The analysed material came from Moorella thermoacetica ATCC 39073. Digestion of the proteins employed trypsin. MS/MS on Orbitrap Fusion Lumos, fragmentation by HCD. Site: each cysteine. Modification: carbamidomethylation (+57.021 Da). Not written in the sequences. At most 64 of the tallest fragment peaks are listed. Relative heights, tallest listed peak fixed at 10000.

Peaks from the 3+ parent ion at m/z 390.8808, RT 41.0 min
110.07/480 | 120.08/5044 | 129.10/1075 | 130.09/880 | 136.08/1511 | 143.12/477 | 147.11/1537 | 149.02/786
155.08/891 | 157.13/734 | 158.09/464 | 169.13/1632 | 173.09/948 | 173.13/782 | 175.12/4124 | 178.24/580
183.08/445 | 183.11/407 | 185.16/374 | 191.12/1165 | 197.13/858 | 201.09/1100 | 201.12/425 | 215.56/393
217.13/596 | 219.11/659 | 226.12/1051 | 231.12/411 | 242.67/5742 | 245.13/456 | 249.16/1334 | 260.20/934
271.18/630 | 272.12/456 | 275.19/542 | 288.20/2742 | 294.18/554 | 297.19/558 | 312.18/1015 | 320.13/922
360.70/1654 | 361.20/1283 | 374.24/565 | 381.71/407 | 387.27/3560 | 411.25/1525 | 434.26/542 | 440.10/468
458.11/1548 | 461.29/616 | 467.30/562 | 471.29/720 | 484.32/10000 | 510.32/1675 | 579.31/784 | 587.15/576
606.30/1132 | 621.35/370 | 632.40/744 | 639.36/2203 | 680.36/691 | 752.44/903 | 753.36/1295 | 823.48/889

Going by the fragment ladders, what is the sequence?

Converting the precursor at m/z 390.8808 (3+) to neutral mass gives 1169.621 Da.

The y-ion series, read from the C-terminus, with a start of 19.018 (water plus a proton):
y1 175.12: +156.10 = R
y2 312.18: +137.06 = H
y3 411.25: +99.07 = V
y4 510.32: +99.07 = V
y5 639.36: +129.04 = E
y6 752.44: +113.08 = L/I
y7 823.48: +71.04 = A
Spacing between the final y ion and MH+: 347.15 = an unassigned stretch

What the steps support is [gap 347.15]ALEVVHR; they leave the rest open. Leu and Ile weigh the same, so both are written L.

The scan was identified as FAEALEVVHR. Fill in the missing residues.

347.15: FAE, 347.148 by calculation
Whole peptide: calculated 1169.619 Da, measured 1169.621.

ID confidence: firm
Peak assignments:
- 110.07: imm H
- 120.08: imm F
- 158.09: y1-NH3
- 175.12: y1
- 191.12: a2
- 219.11: b2
- 272.12: internal AEA
- 312.18: y2
- 411.25: y3
- 510.32: y4
- 621.35: y5-H2O
- 639.36: y5
- 752.44: y6
- 823.48: y7